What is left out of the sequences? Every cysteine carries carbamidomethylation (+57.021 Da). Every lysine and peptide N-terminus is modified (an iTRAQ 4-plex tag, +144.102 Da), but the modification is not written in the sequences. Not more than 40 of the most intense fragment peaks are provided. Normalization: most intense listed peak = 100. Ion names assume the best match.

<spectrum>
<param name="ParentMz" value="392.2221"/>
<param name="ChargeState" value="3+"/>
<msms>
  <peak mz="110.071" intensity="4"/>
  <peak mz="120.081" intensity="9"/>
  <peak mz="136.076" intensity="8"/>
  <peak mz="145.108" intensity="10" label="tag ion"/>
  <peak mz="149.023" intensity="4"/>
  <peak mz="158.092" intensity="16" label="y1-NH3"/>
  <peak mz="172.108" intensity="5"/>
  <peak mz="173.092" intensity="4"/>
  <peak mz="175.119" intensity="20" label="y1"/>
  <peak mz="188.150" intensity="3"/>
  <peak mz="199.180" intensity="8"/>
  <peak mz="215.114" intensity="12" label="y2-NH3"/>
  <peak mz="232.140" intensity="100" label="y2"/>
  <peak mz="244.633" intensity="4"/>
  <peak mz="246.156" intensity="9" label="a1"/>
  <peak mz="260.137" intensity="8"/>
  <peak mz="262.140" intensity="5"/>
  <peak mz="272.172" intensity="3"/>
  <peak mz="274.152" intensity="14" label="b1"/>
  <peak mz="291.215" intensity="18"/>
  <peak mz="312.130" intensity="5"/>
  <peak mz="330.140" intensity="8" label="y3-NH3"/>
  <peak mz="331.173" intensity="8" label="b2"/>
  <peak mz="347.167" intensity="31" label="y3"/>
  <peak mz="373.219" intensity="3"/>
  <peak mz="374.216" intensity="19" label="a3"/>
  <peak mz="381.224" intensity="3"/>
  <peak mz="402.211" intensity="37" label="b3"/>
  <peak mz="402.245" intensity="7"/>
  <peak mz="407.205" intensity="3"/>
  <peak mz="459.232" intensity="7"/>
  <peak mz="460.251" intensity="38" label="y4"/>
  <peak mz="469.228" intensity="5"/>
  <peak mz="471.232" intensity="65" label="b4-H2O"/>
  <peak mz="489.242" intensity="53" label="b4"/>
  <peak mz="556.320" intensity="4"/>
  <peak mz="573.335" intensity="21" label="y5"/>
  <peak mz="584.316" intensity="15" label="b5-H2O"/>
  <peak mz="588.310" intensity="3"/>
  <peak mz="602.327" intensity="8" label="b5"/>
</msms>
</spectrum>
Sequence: EGASILLDGR
Certainty: high
Mods: only the fixed ones; Elemental formula: C47[13C]3H87N14[15N]O17; Theoretical neutral mass: 1173.6475 Da; Cleavages seen: 9 of 9; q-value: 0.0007; Protein's organism: Mus musculus; Precursor neutral mass: 1173.644 Da

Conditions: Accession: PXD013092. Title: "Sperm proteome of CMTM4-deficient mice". The material is from Mus musculus. Conditions of this sample: material: sperm; itraq mix: Cmtm4 knockout and wild type. enzyme=trypsin. Measurements were performed with Q Exactive as the instrument.